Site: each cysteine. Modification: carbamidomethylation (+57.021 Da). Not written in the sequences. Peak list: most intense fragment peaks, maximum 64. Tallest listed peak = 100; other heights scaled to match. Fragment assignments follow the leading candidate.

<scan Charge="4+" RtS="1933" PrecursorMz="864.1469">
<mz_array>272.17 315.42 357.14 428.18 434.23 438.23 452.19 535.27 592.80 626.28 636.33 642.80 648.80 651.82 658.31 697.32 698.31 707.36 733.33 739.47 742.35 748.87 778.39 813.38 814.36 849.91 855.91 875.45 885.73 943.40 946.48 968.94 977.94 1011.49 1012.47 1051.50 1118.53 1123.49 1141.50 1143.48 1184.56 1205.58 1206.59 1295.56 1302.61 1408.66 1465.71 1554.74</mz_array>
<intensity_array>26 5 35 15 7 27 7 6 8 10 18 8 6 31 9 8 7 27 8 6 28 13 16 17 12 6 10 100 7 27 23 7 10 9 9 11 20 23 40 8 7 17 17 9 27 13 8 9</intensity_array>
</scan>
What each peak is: y4 = 434.23; y5 = 535.27; y6 = 636.33; y7 = 707.36; y8 = 778.39; y9 = 875.45; y9++ = 438.23; y10 = 946.48; y12 = 1118.53; y13 = 1205.58; y14 = 1302.61; y14++ = 651.82; b8 = 814.36; b9 = 943.40; b11 = 1141.50; b13 = 1295.56; b14 = 1408.66; b15++ = 733.33; y14-H2O++ = 642.80; y16-NH3++ = 742.35; y17-NH3 = 1554.74; b11-H2O = 1123.49; b21-NH3++ = 968.94; int(PSGD) = 357.14; int(PSGDA) = 428.18; int(EGHQ) = 452.19; y13 iso1 = 1206.59
Call: AYGAEGHQEPTPGLGGGSTDAPTPSGDAPAATTTDAK
P(correct): 90%
Molecular formula: C144H221N41O58 | Theoretical neutral mass: 3452.5604 Da | Precursor mass error: -0.6 ppm | Share of listed intensity explained: 74% | Bonds covered: 16 of 36 | Measured neutral mass: 3452.558 Da

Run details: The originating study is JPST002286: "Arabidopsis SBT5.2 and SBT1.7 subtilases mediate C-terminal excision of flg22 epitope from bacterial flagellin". Apoplastic fluid or o-chlorophenol-extracted culture medium proteins (or gel pieces) reduced with TCEP, alkylated, Lys-C/trypsin digested, C18 desalted; flagellin digests extracted without trypsin. Nano-LC C18, Q Exactive DDA, HCD top10. Recorded for this sample: organism: Arabidopsis thaliana; strain: Columbia; material: submerged culture medium; genotype: wild type; medium: B5 liquid medium with 1% sucrose; extract: Lys-C/trypsin digest. Proteins were proteolysed with trypsin. For these measurements the instrument was Q Exactive and fragmentation was done by HCD.